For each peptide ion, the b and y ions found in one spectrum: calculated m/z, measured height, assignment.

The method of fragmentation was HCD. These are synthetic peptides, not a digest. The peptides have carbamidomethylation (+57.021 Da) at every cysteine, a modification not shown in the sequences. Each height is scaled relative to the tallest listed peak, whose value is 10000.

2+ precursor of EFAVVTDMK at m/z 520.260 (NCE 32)
147.113|1339 = y1
277.118|1442 = b2
278.153|3682 = y2
297.152|115 = y5(2+)
346.686|95 = y6(2+)
348.155|762 = b3
382.205|94 = y7(2+)
393.180|1261 = y3
447.224|159 = b4
494.228|4402 = y4
593.296|10000 = y5
692.365|3616 = y6
763.402|4893 = y7
910.470|294 = y8

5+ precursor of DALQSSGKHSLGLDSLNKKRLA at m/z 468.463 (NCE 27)
187.071|2568 = b2
203.139|622 = y2
300.155|254 = b3
308.219|285 = y5(2+)
310.535|267 = y8(3+)
365.240|276 = y6(2+)
405.579|222 = y11(3+)
465.298|2183 = y8(2+)
487.335|418 = y4
517.970|725 = y14(3+)
522.812|2466 = y9(2+)
579.354|593 = y10(2+)
579.676|712 = y16(3+)
607.864|4341 = y11(2+)
608.687|1008 = y17(3+)
637.697|10000 = y18(3+)
664.406|552 = y12(2+)
680.383|1781 = y19(3+)
707.922|600 = y13(2+)
776.452|849 = y14(2+)

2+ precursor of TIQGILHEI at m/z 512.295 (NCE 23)
132.102|3962 = y1
215.139|8496 = b2
343.198|1211 = b3
398.203|1581 = y3
405.229|6582 = y7(2+)
511.287|1267 = y4
681.393|6279 = y6
809.452|10000 = y7
892.489|1339 = b8

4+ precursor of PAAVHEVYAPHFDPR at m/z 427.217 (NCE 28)
169.097|278 = b2
175.119|543 = y1
238.634|1047 = b5(2+)
240.134|296 = b3
267.637|26 = y4(2+)
272.172|10000 = y2
303.156|1454 = b6(2+)
336.167|83 = y5(2+)
339.203|414 = b4
352.690|541 = b7(2+)
384.693|267 = y6(2+)
387.199|60 = y3
391.533|327 = b11(3+)
434.222|336 = b8(2+)
440.556|46 = b12(3+)
456.555|206 = y11(3+)
469.740|544 = b9(2+)
476.262|411 = b5
478.898|3005 = b13(3+)
489.577|60 = y12(3+)
501.743|87 = y8(2+)
513.256|115 = y13(3+)
518.267|115 = b10(2+)
534.267|308 = y4
536.935|365 = y14(3+)
551.277|114 = y9(2+)
586.796|71 = b11(2+)
605.304|223 = b6
615.799|66 = y10(2+)
671.326|148 = y5
684.328|66 = y11(2+)
704.373|115 = b7
768.379|258 = y6
769.381|94 = y13(2+)
839.416|71 = y7
867.436|76 = b8
938.473|228 = b9
1002.479|47 = y8

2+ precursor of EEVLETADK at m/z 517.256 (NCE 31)
147.113|892 = y1
259.092|2966 = b2
262.140|1873 = y2
333.177|1729 = y3
338.679|508 = y6(2+)
358.161|458 = b3
388.213|389 = y7(2+)
434.225|5884 = y4
563.267|8252 = y5
676.351|10000 = y6
775.420|5063 = y7
904.462|369 = y8

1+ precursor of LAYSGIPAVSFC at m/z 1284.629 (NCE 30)
179.048|1711 = y1
185.128|152 = b2
326.117|1294 = y2
348.192|362 = b3
413.149|999 = y3
435.224|166 = b4
492.245|2654 = b5
512.217|739 = y4
583.254|179 = y5
605.329|1379 = b6
680.307|10000 = y6
702.382|267 = b7
773.419|434 = b8
793.391|267 = y7
872.488|336 = b9
959.520|87 = b10

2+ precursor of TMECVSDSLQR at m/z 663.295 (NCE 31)
175.119|2490 = y1
233.095|4578 = b2
303.178|822 = y2
362.138|1948 = b3
416.262|424 = y3
482.729|523 = y8(2+)
503.294|3557 = y4
522.169|918 = b4
547.251|328 = y9(2+)
618.321|2314 = y5
621.237|269 = b5
705.353|10000 = y6
804.421|4780 = y7
964.452|5278 = y8
1093.494|5366 = y9

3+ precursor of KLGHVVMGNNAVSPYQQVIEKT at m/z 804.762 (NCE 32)
120.066|391 = y1
248.160|2559 = y2
317.705|183 = b6(2+)
377.203|1536 = y3
383.226|240 = b7(2+)
411.736|162 = b8(2+)
436.267|896 = b4
468.758|1604 = b9(2+)
490.287|1532 = y4
504.772|238 = y8(2+)
525.779|9150 = b10(2+)
535.335|1803 = b5
553.298|3684 = y9(2+)
561.298|10000 = b11(2+)
589.356|1121 = y5
596.814|1732 = y10(2+)
610.832|1185 = b12(2+)
634.404|2319 = b6
646.348|367 = y11(2+)
654.348|975 = b13(2+)
717.414|986 = y6
765.444|1515 = b7
784.406|330 = b15(2+)
822.465|532 = b8
845.473|764 = y7
912.465|230 = b17(2+)
936.508|1350 = b9
1008.536|910 = y8
1050.551|708 = b10
1105.589|3992 = y9
1121.588|1936 = b11
1192.621|4236 = y10
1220.657|966 = b12
1291.689|959 = y11
1307.689|671 = b13

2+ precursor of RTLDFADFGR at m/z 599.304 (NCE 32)
175.119|1755 = y1
232.140|244 = y2
258.156|155 = b2
317.171|22 = b5(2+)
352.690|68 = b6(2+)
371.240|265 = b3
379.209|10000 = y3
410.203|45 = b7(2+)
486.267|4368 = b4
494.236|208 = y4
512.248|31 = b9(2+)
565.273|301 = y5
633.336|497 = b5
704.373|480 = b6
712.341|3347 = y6
819.400|6221 = b7
827.368|519 = y7
940.452|491 = y8
966.468|314 = b8
1023.489|496 = b9
1041.500|945 = y9

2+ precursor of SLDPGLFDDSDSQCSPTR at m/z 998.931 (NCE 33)
175.119|531 = y1
201.123|1298 = b2
276.167|139 = y2
316.150|1250 = b3
373.219|2196 = y3
413.203|72 = b4
460.251|1625 = y4
470.225|1155 = b5
583.309|1875 = b6
620.282|1578 = y5
707.781|226 = y12(2+)
730.377|774 = b7
748.341|767 = y6
764.323|184 = y13(2+)
835.373|3904 = y7
841.360|10000 = y15(2+)
898.873|380 = y16(2+)
950.400|1383 = y8
960.431|73 = b9
1037.432|3445 = y9
1152.459|3333 = y10
1267.486|5156 = y11
1414.554|5664 = y12
1527.638|555 = y13
1584.659|687 = y14
1681.712|490 = y15

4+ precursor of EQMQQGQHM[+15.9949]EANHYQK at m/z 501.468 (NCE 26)
147.113|563 = y1
258.108|1109 = b2
438.235|689 = y3
453.535|10000 = y11(3+)
484.206|1595 = b8(2+)
496.221|4575 = y12(3+)
518.729|661 = y8(2+)
522.546|429 = b13(3+)
538.907|4370 = y13(3+)
582.588|9805 = y14(3+)
587.259|2063 = y9(2+)
679.799|2942 = y11(2+)
743.828|2416 = y12(2+)
807.858|600 = y13(2+)

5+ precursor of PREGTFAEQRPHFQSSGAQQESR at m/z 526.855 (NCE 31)
175.119|2006 = y1
262.151|6465 = y2
391.194|7178 = y3
469.569|665 = b12(3+)
518.592|1227 = b13(3+)
519.252|10000 = y4
541.273|683 = b5
561.278|6069 = b14(3+)
586.794|1410 = b10(2+)
590.289|2773 = b15(3+)
619.299|1260 = b16(3+)
638.306|9321 = b17(3+)
647.311|988 = y5
661.986|4402 = b18(3+)
703.850|2703 = b12(2+)
704.672|1414 = b19(3+)
777.384|3142 = b13(2+)
841.413|1566 = b14(2+)
888.421|764 = b8
956.956|1337 = b17(2+)
992.475|892 = b18(2+)